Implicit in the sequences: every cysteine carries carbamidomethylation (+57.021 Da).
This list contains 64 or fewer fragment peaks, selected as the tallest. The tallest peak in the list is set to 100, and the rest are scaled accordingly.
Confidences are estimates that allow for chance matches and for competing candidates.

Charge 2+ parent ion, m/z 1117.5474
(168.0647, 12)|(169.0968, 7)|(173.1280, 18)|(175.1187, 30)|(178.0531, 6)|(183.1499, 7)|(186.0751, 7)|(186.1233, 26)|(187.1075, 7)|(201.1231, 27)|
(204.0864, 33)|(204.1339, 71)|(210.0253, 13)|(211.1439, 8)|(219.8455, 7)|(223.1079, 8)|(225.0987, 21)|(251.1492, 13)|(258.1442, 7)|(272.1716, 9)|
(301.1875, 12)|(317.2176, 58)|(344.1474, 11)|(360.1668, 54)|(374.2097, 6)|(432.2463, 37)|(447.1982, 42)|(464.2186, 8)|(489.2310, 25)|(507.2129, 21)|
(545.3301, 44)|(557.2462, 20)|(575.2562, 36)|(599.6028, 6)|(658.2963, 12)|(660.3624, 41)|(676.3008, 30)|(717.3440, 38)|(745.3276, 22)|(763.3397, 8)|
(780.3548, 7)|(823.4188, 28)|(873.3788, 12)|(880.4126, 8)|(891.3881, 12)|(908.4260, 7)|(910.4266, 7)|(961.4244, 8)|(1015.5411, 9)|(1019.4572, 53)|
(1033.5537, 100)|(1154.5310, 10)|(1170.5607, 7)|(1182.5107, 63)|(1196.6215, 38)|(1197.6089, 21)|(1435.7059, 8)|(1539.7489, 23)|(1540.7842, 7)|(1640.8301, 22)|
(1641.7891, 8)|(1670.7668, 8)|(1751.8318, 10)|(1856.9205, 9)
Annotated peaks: 204.1339 (y2 +GK) | 317.2176 (y3 +L) | 432.2463 (y4 +D) | 545.3301 (y5 +L) | 660.3624 (y6 +D) | 823.4188 (y7 +Y) | 1033.5537 (y9 +PL) | 1196.6215 (y10 +Y) | 1539.7489 (y13 +SQQ) | 1640.8301 (y14 +T) | 910.4266 (b8) | 186.1233 (y2-H2O) | 187.1075 (y2-NH3) | 1015.5411 (y9-H2O) | 1435.7059 (y12-NH3) | 1751.8318 (y15-NH3) | 344.1474 (int(DLD)) | 374.2097 (int(YPL)) | 489.2310 (int(PLYD)) | 717.3440 (int(PLYDLD))
Assignment: QIHSQTSQQYPLYDLDLGK
Match probability: 0.90
Mods: none
Chemical formula: C99H152N26O33
Calculated mass: 2233.1015 Da
Precursor mass error: -9.5 ppm
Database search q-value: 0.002
Measured neutral mass: 2233.080 Da

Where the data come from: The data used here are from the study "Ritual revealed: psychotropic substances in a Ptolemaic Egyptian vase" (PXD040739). Conditions of this sample: material: archaeological vase residue (pulverized pottery); extract: SDS digest with trypsin (S-Trap). The enzyme used for digestion was trypsin. How were the spectra acquired? On Q Exactive Plus, using HCD.